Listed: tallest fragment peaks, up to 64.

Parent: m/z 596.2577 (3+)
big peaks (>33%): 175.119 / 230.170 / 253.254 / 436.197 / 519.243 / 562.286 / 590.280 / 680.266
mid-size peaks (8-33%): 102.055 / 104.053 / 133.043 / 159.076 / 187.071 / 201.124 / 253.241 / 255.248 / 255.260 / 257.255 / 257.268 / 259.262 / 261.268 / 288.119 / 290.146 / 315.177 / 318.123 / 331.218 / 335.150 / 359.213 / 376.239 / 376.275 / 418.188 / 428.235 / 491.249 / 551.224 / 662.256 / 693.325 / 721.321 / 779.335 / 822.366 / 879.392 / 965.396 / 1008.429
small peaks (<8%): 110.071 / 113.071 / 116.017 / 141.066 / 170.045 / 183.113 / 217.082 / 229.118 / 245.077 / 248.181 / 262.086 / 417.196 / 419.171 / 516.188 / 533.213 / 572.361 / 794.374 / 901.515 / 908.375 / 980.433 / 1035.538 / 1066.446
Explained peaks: y1 +R (175.119), y2 +C[+57.0215] (335.150), y3 +T (436.197), y4 +D (551.224), y5 +E (680.266), y6 +V (779.335), y7 +E (908.375), y8 +G (965.396), y9 +T (1066.446), b1 +[+229.1629]-E (359.213), b2 +C[+57.0215] (519.243), b3 +A (590.280), b4 +M (721.321), b5 +T (822.366), b6 +G (879.392), b7 +E (1008.429), y2-NH3 (318.123), y3-H2O (418.188), y3-NH3 (419.171), y4-H2O (533.213), y5-H2O (662.256), a1 (331.218), a2 (491.249), a3 (562.286), a4 (693.325), a5 (794.374), a7 (980.433), int TG-H2O (141.066), int TG (159.076), int GE (187.071), int EV-CO (201.124), int DT (217.082), int EV (229.118), int ED (245.077), int TC[+57.0215] (262.086), int TGE (288.119), imm(E) (102.055), imm(M) (104.053), imm(C(cam)) (133.043), tag ion (230.170)
Call: [+229.1629]-EC[+57.0215]AMTGEVEDTC[+57.0215]R, probability 99%
Modifications: a TMT 6/10/11-plex tag on the N-terminus, carbamidomethylation on C2 and carbamidomethylation on C12 | Elemental formula: C66[13C]4H116N19[15N]O28S3 | Species: Mytilus galloprovincialis | Precursor neutral mass: 1785.751 Da

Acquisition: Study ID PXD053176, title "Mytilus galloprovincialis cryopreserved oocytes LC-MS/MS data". The sample was obtained from Mytilus galloprovincialis. Conditions of this sample: material: oocytes; multiplexed conditions: seawater control, DMSO 1.5 M, ethylene glycol 1.5 M, each cryoprotectant with flash freezing or monitored slow freezing; fraction: 1. The digest was prepared with trypsin. Tandem mass spectra were obtained on LTQ Orbitrap Elite.